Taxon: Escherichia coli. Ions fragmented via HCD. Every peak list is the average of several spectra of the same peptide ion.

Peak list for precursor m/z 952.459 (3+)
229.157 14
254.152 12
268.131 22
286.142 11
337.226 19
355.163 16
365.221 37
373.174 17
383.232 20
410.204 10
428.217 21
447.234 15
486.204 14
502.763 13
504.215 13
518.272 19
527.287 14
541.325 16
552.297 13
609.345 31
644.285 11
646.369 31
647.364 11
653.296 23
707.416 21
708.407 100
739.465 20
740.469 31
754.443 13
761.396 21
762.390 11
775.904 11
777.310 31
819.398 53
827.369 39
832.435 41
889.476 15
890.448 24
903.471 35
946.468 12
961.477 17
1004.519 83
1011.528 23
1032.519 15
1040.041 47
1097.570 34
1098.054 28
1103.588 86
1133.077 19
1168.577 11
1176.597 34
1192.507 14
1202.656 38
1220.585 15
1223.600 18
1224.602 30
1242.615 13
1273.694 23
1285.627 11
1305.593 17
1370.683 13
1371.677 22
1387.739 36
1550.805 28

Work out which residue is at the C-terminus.
It is arginine (R).

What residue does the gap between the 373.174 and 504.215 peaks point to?
A gap of 131.041 fits methionine (M), residue mass 131.040.

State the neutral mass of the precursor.
Computed: 2854.355 Da. Method: (m/z − 1.00728) × 3.

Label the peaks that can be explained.
447.234,y4
518.272,y5
646.369,y6
761.396,y7
832.435,y8
903.471,y9
1004.519,y10
502.763,y10^2
1103.588,y11
552.297,y11^2
1202.656,y12
1273.694,y13
1387.739,y14
1550.805,y15
775.904,y15^2
889.476,y17^2
1011.528,y19^2
1040.041,y20^2
1133.077,y22^2
1176.597,y23^2
1285.627,y25^2
286.142,b3
373.174,b4
504.215,b5
777.310,b8
1192.507,b12
1305.593,b13
268.131,b3-H2O
355.163,b4-H2O
486.204,b5-H2O
946.468,precursor-H2O^3
647.364,y6 13C
762.390,y7 13C

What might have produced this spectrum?
PSTSMSADGPFNLYNAVVTAADKASANR
Probability correct: 99%
Close rivals: none

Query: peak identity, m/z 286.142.
The peak at m/z 286.142 is b3: the first 3 residues (PST), charge 1+.